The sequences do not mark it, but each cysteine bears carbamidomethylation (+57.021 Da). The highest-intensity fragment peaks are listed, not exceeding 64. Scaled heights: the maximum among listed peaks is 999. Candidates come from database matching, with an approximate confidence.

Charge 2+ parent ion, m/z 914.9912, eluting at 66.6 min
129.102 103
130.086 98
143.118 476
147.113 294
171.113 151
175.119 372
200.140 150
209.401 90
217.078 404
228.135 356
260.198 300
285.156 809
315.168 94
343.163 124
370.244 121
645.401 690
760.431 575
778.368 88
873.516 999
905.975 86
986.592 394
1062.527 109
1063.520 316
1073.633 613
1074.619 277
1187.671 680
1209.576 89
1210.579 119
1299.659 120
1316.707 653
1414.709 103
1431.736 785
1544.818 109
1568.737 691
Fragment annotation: 143.118 a2, 171.113 b2, 175.119 y1, 200.140 int(IN-CO), 228.135 int(IN), 285.156 b3, 315.168 int(NSI), 343.163 int(NLD), 370.244 int(QIK), 645.401 y5, 760.431 y6, 873.516 y7, 905.975 p-H2O(2+), 986.592 y8, 1073.633 y9, 1187.671 y10, 1316.707 y11, 1414.709 y12-NH3, 1431.736 y12, 1544.818 y13
Shortlist:
1) GINLDENSIIDTQIKR: 0.99
Modifications: none
Molecular formula: C77H133N23O28
Backbone bonds with an ion: 11 of 15
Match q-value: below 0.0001
Protein: Alpha-1,4 glucan phosphorylase (glgP, A0AAX1K2T9)
Location: 483-498
Taxon: Streptococcus mutans
Neutral mass: 1827.968 Da
Order not shown by the fragments: G1-I2, T12-K15

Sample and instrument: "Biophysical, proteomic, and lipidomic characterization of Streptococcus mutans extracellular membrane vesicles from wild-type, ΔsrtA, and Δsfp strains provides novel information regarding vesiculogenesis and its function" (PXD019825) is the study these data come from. The biological source of the sample is Streptococcus mutans serotype C. Sample conditions: material: cytoplasmic membrane; medium: Terleckyj defined medium; genotype: srtA deletion. Proteins were cut into peptides with trypsin. These spectra were measured on Q Exactive HF.